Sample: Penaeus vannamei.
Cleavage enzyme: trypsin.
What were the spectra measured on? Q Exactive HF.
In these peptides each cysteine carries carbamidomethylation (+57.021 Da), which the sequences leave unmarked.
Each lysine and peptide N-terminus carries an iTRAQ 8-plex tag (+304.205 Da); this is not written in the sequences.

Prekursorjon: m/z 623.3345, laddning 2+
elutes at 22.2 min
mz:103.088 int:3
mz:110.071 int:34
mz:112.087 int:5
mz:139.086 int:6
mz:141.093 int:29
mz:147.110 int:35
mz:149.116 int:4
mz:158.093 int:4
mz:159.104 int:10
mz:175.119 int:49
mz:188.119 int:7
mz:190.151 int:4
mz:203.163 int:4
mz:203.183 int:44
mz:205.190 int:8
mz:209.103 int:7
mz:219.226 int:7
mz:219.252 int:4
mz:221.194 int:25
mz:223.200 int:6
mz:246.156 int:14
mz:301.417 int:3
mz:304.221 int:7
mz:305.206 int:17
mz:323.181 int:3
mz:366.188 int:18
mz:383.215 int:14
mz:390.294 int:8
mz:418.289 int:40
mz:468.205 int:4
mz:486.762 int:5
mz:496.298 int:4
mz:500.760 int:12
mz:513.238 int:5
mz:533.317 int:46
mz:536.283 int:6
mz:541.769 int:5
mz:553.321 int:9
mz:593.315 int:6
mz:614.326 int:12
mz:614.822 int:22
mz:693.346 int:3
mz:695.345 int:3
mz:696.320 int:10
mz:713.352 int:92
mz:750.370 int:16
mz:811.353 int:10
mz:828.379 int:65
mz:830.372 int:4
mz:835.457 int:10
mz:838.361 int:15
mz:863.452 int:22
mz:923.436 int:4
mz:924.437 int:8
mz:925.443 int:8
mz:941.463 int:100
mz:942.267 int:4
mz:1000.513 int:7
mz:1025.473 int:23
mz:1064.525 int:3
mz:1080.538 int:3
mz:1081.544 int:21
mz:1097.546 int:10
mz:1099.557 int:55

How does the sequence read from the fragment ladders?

A neutral mass of 1244.654 Da follows from the precursor at m/z 623.3345 with charge 2+.

y series, C-terminal residue first, counted from water plus a proton (19.018):
y1 175.119: +156.101 = R
y2 246.156: +71.037 = A
y3 383.215: +137.059 = H
y4 496.298: +113.083 = L/I
y5 553.321: +57.023 = G
y6 713.352: +160.031 = C(+57.02)
y7 828.379: +115.027 = D
MH+ exceeds the last y ion by 417.28, corresponding to L/I with the terminal +304.21

The b-ion series, read from the N-terminus, with a start of 1.007 (one proton):
b1 418.289: +417.282 = L/I with the terminal +304.21
b2 533.317: +115.028 = D
b3 693.346: +160.029 = C(+57.02)
b4 750.370: +57.024 = G
b5 863.452: +113.082 = L/I
b6 1000.513: +137.061 = H
Remainder from the last b ion to MH+ minus water: 227.14 = a mass that would fit A + R, or L/I + N, or Q + V

For the matched peptide, IDCGIHAR, the calculated mass is 1244.660 Da. Caveat: nothing in these steps tells L from I.

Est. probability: 0.99
Peak annotations: 110.071 -> immonium H, 112.087 -> immonium R-NH3, 158.093 -> y1-NH3, 175.119 -> y1, 209.103 -> internal HA, 246.156 -> y2, 366.188 -> y3-NH3, 383.215 -> y3, 390.294 -> a1, 418.289 -> b1, 468.205 -> internal CGIH, 496.298 -> y4, 500.760 -> b6++, 533.317 -> b2, 536.283 -> b7++, 553.321 -> y5, 614.326 -> precursor-H2O++, 614.822 -> precursor-NH3++, 693.346 -> b3, 696.320 -> y6-NH3, 713.352 -> y6, 750.370 -> b4, 811.353 -> y7-NH3, 828.379 -> y7, 863.452 -> b5, 1000.513 -> b6